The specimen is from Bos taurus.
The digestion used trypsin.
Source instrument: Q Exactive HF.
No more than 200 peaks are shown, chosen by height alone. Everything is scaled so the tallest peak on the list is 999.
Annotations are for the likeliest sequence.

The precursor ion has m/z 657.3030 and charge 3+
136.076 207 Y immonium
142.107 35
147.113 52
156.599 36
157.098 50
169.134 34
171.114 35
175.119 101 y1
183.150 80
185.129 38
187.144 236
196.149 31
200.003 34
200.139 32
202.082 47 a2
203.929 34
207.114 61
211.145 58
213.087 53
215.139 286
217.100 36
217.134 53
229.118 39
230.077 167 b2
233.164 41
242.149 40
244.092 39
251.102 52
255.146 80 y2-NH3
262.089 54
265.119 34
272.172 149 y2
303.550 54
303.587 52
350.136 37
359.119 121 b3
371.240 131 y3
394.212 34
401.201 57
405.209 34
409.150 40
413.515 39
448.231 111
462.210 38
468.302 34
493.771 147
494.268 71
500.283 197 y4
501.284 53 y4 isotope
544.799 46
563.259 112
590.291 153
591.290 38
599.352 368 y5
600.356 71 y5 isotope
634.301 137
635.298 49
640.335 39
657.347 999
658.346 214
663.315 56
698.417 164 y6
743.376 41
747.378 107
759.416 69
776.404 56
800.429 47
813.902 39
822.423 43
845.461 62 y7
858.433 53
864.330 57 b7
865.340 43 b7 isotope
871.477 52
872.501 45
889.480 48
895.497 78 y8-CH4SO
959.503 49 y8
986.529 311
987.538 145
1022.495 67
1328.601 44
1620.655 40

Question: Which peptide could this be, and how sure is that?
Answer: NDEYENVFNM(ox)VVEVPR (confidence 99%)

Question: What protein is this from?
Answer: inorganic diphosphatase (PPA2, A0A3Q1LXA8), residues 93 to 108.

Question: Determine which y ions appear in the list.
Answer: y1, y2, y3, y4, y5, y6, y7 and y8.